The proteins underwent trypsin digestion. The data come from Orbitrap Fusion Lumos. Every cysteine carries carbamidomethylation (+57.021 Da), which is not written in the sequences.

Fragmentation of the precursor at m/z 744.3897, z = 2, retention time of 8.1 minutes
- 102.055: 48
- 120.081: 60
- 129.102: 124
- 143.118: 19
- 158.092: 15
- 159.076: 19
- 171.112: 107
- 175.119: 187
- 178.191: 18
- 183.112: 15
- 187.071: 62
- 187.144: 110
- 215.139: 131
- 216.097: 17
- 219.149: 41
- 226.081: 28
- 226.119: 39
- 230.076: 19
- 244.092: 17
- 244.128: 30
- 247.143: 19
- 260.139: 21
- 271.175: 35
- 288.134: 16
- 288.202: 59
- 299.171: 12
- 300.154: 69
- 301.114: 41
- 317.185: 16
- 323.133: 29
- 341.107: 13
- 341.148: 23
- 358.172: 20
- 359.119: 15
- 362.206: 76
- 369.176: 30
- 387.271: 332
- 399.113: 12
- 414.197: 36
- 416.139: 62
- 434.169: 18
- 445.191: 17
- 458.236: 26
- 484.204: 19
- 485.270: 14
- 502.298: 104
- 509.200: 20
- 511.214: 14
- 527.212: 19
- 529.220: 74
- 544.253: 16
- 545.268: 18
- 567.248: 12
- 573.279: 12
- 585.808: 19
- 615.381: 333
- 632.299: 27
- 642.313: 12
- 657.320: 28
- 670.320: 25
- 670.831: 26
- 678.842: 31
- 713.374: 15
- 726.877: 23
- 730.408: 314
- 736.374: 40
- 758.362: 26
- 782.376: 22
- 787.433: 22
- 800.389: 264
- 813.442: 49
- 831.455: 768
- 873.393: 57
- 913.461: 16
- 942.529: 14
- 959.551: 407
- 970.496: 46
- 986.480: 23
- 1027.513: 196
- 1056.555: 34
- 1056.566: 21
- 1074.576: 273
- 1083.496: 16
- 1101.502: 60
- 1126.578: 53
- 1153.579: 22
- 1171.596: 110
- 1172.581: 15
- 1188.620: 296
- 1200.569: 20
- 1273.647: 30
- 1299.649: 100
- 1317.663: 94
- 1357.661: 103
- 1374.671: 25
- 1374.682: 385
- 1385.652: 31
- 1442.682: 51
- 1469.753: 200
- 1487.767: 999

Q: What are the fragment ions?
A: 175.119 y1, 288.202 y2, 387.271 y3, 502.298 y4, 615.381 y5, 730.408 y6, 831.455 y7, 959.551 y8, 1074.576 y9, 1188.620 y10, 1317.663 y11, 1374.682 y12, 171.112 b2, 300.154 b3, 414.197 b4, 529.220 b5, 657.320 b6, 758.362 b7, 873.393 b8, 986.480 b9, 1101.502 b10, 1200.569 b11, 158.092 y1-NH3, 271.175 y2-NH3, 485.270 y4-NH3, 813.442 y7-H2O, 942.529 y8-NH3, 1056.566 y9-H2O, 1171.596 y10-NH3, 585.808 y10-H2O++, 1299.649 y11-H2O, 1357.661 y12-NH3, 678.842 y12-H2O++, 511.214 b5-H2O, 1083.496 b10-H2O, 143.118 a2, 1172.581 a11, 1487.767 parent, 159.076 internal-GE-CO, 187.071 internal-GE, 216.097 internal-EN-CO, 226.081 internal-EN-H2O, 230.076 internal-ND, 244.092 internal-EN, 244.128 internal-DK, 301.114 internal-GEN, 341.107 internal-END-H2O, 358.172 internal-NDK, 359.119 internal-END, 416.139 internal-GEND, 445.191 internal-TDLD, 102.055 Imm-E

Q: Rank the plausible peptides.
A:
1) LGENDKTDLDVIR (confidence 99%)

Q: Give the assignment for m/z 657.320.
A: The peak at m/z 657.320 is assigned to b6, which represents the first 6 residues (LGENDK), charge 1+.

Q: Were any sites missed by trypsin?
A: 1: after K6.

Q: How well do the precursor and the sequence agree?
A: The error is +1.4 ppm, given a calculated m/z of 744.3886.